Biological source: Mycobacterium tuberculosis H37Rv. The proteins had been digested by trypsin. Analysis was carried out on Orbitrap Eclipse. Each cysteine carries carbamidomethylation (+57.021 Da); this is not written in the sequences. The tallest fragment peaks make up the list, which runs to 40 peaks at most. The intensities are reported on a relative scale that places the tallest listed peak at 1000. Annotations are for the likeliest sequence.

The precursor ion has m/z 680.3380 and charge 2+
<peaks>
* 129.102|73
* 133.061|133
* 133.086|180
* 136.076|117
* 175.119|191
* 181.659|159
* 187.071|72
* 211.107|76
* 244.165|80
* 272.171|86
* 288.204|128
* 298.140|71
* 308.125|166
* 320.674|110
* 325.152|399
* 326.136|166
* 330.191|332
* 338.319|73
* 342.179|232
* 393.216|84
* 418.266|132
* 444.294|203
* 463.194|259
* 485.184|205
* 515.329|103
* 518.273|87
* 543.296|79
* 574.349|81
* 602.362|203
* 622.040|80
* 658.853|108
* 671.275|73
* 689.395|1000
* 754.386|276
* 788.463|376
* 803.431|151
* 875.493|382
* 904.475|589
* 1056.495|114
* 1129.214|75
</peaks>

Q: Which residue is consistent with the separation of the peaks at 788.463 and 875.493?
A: Delta = 87.030; match: serine (S) (residue mass 87.032).

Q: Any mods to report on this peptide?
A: Yes, record cyclisation to pyroglutamate on the N-terminus.

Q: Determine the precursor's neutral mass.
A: Evaluating 2 × (m/z − 1.00728) gives 1358.661 Da.

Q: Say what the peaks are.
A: y1 +R at 175.119, y2 +L at 288.204, y4 +GV at 444.294, y5 +A at 515.329, y6 +S at 602.362, y7 +S at 689.395, y8 +V at 788.463, y9 +S at 875.493, y10^2+ +C at 518.273, b2 +(pyro)-QV at 211.107, b3 +N at 325.152, b4 +C at 485.184, b6 +SV at 671.275, b3-17 at 308.125

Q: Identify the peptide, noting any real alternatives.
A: (pyro)-QVNCSVSSAGVLR
Confidence in the match: confident, 99%

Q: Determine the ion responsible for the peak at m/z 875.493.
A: At m/z 875.493: y9, corresponding to the last 9 residues (SVSSAGVLR), charge 1+.